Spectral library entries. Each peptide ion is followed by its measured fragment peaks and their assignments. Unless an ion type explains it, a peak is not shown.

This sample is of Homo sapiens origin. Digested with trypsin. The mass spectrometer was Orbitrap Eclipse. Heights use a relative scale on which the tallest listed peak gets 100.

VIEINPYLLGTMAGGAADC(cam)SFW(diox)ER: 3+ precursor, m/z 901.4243
185.16 / 29% [a2]
213.16 / 28% [b2]
215.14 / 9% [int IE-CO]
243.13 / 15% [int IE]
304.16 / 11% [y2]
342.20 / 36% [b3]
455.29 / 14% [b4]
522.23 / 21% [y3]
569.33 / 28% [b5]
615.75 / 10% [y10++]
644.26 / 15% [y11++]
669.30 / 18% [y4]
679.78 / 12% [y12++]
756.33 / 33% [y5]
824.33 / 17% [y15++]
829.45 / 18% [b7]
880.87 / 16% [y16++]
916.36 / 46% [y6]
942.53 / 43% [b8]
1031.39 / 87% [y7]
1055.61 / 32% [b9]
1067.47 / 19% [y19++]
1102.43 / 91% [y8]
1173.46 / 24% [y9]
1195.67 / 17% [b11-H2O]
1213.68 / 16% [b11]
1230.49 / 38% [y10]
1287.51 / 100% [y11]
1358.54 / 45% [y12]
1647.65 / 10% [y15]
How sure: 90%

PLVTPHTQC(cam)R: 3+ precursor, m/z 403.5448
173.13 / 13% [int VT-CO]
175.12 / 8% [y1]
183.15 / 64% [a2]
185.16 / 24% [int LV-CO]
201.12 / 13% [int VT]
211.14 / 27% [b2]
213.16 / 21% [int LV]
235.12 / 21% [int PH]
310.21 / 5% [b3]
314.21 / 5% [int LVT]
342.16 / 32% [y5-H2O++]
351.16 / 56% [y5++]
390.68 / 37% [y6-H2O++]
397.54 / 32% [precursor-H2O+++]
399.69 / 100% [y6++]
441.21 / 10% [y7-H2O++]
450.21 / 28% [y7++]
463.21 / 18% [y3]
490.74 / 18% [y8-H2O++]
499.75 / 36% [y8++]
546.25 / 8% [y4-H2O]
547.28 / 14% [y9-H2O++]
556.29 / 25% [y9++]
564.26 / 70% [y4]
701.31 / 22% [y5]
780.36 / 6% [y6-H2O]
798.37 / 67% [y6]
899.41 / 17% [y7]
How sure: 99%